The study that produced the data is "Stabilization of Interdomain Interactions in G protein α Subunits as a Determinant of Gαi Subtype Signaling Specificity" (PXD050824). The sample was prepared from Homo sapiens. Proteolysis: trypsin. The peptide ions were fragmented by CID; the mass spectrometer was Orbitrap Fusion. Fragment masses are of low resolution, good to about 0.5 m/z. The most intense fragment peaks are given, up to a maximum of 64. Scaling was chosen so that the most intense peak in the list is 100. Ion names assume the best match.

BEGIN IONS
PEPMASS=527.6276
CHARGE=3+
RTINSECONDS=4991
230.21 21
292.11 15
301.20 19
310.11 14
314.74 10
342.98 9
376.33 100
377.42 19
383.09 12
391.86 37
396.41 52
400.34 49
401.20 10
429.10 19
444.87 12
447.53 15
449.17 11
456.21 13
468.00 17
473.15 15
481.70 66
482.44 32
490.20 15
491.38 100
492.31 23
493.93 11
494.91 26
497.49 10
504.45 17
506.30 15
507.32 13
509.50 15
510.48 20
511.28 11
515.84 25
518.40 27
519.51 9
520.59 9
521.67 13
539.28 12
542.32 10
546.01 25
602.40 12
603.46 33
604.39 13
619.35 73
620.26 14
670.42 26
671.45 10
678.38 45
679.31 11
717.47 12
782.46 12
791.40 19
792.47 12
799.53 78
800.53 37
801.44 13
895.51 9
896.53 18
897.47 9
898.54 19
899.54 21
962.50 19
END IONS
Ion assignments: 376.33 (y1) | 491.38 (y2) | 619.35 (y3) | 782.46 (y4) | 391.86 (y4++) | 456.21 (y5++) | 301.20 (b1) | 542.32 (b3) | 670.42 (b4) | 799.53 (b5) | 400.34 (b5++) | 962.50 (b6) | 481.70 (b6++) | 546.01 (b7++) | 603.46 (b8++) | 521.67 (parent-H2O+++) | 377.42 (y1 iso1) | 492.31 (y2 iso1) | 620.26 (y3 iso1) | 671.45 (b4 iso1) | 800.53 (b5 iso1)
Peptide call: [TMT6plex]-AQLQEYQDK[TMT6plex]
Posterior probability: 0.99
Alternatives: -
Mods: a TMT 6/10/11-plex tag on the N-terminus and a TMT 6/10/11-plex tag on K9
Chemical formula: C64[13C]8H115N15[15N]2O22
Theoretical neutral mass: 1579.8612 Da
Precursor mass error: -0.1 ppm
Share of listed intensity explained: 52%
Cleavages seen: 7 of 8
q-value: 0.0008
Source protein: Golgin subfamily B member 1 (GOLGB1, Q14789)
Location: 2919-2927
Species: Homo sapiens
Observed mass: 1579.861 Da